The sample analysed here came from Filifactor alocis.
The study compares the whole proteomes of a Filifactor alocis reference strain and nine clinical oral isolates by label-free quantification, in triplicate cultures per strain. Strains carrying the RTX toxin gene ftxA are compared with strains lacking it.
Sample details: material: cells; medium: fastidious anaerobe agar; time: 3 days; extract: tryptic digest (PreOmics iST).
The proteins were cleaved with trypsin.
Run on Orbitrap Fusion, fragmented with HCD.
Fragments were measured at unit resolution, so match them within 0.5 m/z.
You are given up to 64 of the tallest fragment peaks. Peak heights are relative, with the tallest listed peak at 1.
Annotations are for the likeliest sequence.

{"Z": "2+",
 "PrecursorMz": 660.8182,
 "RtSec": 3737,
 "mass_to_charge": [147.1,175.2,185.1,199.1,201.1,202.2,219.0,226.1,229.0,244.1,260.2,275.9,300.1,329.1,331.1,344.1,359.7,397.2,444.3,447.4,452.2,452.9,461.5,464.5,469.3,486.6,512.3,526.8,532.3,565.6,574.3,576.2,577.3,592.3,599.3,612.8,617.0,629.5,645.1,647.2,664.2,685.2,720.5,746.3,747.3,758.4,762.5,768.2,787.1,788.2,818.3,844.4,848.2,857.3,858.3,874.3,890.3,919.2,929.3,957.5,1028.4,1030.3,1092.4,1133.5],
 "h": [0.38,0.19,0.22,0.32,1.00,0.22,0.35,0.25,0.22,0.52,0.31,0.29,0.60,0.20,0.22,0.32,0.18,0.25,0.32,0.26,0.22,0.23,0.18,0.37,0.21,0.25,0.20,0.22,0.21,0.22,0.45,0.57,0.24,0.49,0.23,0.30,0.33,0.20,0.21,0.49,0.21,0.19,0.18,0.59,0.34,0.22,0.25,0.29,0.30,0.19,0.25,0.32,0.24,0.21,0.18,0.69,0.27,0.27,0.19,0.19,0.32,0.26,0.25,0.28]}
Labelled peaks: 147.1 is y1 +K; 244.1 is y2 +P; 576.2 is y5 +SMN; 647.2 is y6 +A; 746.3 is y7 +V; 874.3 is y8 +Q; 1092.4 is y10 +AM(+15.99); 229.0 is b2 +DI; 300.1 is b3 +A; 226.1 is y2-H2O; 201.1 is a2; 577.3 is y5 M+1; 747.3 is y7 M+1
Best candidate: DIAM(+15.99)QVASMNPK, firm
Modifications: oxidation on M4
Theoretical neutral mass: 1319.6214 Da
Share of listed intensity explained: 32%
Cleavages seen: 8 of 11
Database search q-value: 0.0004
Species: Filifactor alocis
Precursor neutral mass: 1319.622 Da
Stretches of unproven order: D1-I2, S8-N10